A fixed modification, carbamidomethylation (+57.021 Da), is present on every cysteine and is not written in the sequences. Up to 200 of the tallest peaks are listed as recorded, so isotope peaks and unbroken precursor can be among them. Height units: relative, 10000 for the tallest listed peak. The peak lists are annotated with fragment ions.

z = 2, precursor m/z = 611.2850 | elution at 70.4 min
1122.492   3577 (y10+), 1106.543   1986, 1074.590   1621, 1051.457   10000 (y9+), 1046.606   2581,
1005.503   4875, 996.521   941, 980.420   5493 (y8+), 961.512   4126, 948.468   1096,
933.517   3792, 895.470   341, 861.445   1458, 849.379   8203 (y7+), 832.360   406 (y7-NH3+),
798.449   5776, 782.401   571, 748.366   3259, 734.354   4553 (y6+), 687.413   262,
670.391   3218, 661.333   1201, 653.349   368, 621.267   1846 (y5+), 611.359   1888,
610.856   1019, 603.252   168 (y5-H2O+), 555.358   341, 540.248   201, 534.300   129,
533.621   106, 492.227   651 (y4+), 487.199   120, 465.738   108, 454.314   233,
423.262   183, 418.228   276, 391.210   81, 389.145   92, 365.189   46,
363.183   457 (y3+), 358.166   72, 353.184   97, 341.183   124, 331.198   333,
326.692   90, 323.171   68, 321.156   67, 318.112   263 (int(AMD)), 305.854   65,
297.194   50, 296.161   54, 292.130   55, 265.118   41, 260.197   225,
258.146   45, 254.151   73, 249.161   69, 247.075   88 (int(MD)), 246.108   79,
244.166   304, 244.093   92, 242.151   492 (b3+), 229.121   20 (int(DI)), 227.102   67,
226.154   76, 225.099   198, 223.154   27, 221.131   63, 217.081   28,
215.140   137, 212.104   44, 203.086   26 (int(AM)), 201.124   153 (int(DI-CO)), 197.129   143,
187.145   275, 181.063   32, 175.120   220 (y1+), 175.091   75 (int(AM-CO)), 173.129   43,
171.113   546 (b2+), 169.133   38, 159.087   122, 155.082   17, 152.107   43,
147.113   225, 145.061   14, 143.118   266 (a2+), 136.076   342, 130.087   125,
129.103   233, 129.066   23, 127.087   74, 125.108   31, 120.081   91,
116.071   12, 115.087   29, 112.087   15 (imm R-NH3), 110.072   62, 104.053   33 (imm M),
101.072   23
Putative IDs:
* VAAMDIEEGMR (99%)
Modifications: none | Chemical formula: C49H84N14O18S2 | Calculated mass: 1220.5529 Da | Precursor mass error: +2.0 ppm | Share of listed intensity explained: 44% | Protein: 26S proteasome regulatory subunit 7, putative (BN1205_028150, B6KRJ2) | Residues: 169-179 | Order not fixed by the main ion series: G9-M10
Probably co-isolated: LTGSLSGWSSPK [z=2] - y1+ 147.113, b2+ 215.140, y2+ 244.166, y3+ 331.198, y4+ 418.228, y6+ 661.333, y7+ 748.366, y8+ 861.445, y10+ 1005.503, y11+ 1106.543

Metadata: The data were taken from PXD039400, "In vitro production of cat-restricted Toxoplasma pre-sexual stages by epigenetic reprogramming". The study covers Homo sapiens and Toxoplasma gondii RH. Sample details: strain: RH AP2XII-1 mAID / AP2XI-2 mAID; material: infected human foreskin fibroblast cells; genotype: AP2XII-1 and AP2XI-2 conditional double knockdown (auxin-inducible degron); treatment: indole-3-acetic acid (AP2 depletion); time: 48 h; medium: DMEM with 10% fetal bovine serum. Proteins were proteolysed with trypsin. Analysis was carried out on Q Exactive HF.